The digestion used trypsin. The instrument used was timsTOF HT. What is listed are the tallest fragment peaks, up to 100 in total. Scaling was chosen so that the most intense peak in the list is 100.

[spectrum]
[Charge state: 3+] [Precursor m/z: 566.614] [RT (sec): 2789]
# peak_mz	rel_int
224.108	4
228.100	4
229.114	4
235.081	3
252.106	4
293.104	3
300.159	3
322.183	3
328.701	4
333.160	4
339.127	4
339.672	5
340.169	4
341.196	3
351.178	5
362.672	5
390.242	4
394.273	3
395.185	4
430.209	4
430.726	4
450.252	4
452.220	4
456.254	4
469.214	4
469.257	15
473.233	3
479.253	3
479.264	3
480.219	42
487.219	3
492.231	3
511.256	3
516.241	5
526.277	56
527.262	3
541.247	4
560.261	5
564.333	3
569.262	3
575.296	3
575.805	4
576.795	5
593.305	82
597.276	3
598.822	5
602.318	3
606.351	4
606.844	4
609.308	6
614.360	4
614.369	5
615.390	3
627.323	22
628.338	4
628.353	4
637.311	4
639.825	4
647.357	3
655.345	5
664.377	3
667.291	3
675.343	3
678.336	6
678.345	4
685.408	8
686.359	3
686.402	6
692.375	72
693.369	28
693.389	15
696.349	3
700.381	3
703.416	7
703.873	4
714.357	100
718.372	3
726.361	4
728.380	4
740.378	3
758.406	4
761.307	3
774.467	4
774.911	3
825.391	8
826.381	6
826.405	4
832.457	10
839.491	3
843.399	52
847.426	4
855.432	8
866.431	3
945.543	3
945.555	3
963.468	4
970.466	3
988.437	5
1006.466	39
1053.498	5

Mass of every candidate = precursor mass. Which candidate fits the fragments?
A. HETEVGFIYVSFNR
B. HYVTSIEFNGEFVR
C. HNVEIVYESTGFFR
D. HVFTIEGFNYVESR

Option C. A count of matched b and y ions gives 0 for A, 1 for B, 13 for C and 0 for D.

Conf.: 99%
Annotation: {"235.081": "b2-NH3", "252.106": "b2", "322.183": "y2", "351.178": "b3", "452.220": "y3-NH3", "469.257": "y3", "480.219": "b4", "526.277": "y4", "527.262": "b9-H2O++", "575.296": "b5-H2O", "593.305": "b5", "609.308": "y5-H2O", "627.323": "y5", "664.377": "a6", "675.343": "b6-NH3", "692.375": "b6", "696.349": "y6-H2O", "714.357": "y6", "825.391": "y7-H2O", "826.381": "y7-NH3", "843.399": "y7", "855.432": "b7", "988.437": "y8-H2O", "1006.466": "y8", "1053.498": "b9-H2O"}